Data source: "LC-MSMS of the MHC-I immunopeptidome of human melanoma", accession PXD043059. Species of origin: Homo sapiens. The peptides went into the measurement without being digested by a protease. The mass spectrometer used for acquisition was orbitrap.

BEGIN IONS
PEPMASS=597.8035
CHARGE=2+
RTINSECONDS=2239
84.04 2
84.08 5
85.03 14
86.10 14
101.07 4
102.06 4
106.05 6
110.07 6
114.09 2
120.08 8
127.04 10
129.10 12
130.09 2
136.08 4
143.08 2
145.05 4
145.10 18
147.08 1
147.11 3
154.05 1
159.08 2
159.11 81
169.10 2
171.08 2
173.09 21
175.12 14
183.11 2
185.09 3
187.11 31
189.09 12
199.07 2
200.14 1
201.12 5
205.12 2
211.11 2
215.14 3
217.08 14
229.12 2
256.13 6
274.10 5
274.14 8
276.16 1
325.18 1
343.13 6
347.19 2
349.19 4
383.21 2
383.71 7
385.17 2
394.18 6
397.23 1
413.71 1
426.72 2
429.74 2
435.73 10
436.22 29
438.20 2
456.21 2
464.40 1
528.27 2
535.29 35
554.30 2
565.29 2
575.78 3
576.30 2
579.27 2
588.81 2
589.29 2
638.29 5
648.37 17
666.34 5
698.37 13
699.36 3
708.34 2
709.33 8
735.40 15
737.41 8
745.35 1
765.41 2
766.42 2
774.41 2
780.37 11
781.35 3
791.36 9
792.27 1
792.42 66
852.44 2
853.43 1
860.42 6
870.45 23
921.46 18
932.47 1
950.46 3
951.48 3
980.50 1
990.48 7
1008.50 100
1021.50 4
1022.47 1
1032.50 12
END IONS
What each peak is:
m/z 84.04: imm E-18
m/z 86.10: imm L/I
m/z 102.06: imm E
m/z 159.11: a2
m/z 169.10: b2-18
m/z 175.12: y1
m/z 183.11: int(SI-18)
m/z 187.11: b2
m/z 189.09: int(SE-28)
m/z 199.07: int(SE-18)
m/z 201.12: int(SI)
m/z 217.08: int(SE)
m/z 256.13: b3-18
m/z 274.10: int(SEG)
m/z 274.14: b3
m/z 349.19: y3
m/z 385.17: b4-18
m/z 436.22: y4
m/z 535.29: y5
m/z 554.30: y11^2
m/z 589.29: precursor-17^2
m/z 648.37: y6
m/z 735.40: y7
m/z 774.41: y8-18
m/z 792.42: y8
m/z 921.46: y9
m/z 990.48: y10-18
m/z 1008.50: y10
Call: SVSEGSIVSSSR
ID confidence: 99%
Alternatives: nothing close
PTMs: none; Explained intensity: 60%; Bonds covered: 10 of 11; Source protein: Ras and EF-hand domain-containing protein (RASEF, Q8IZ41); Protein positions: 505-516; Order taken from the database: none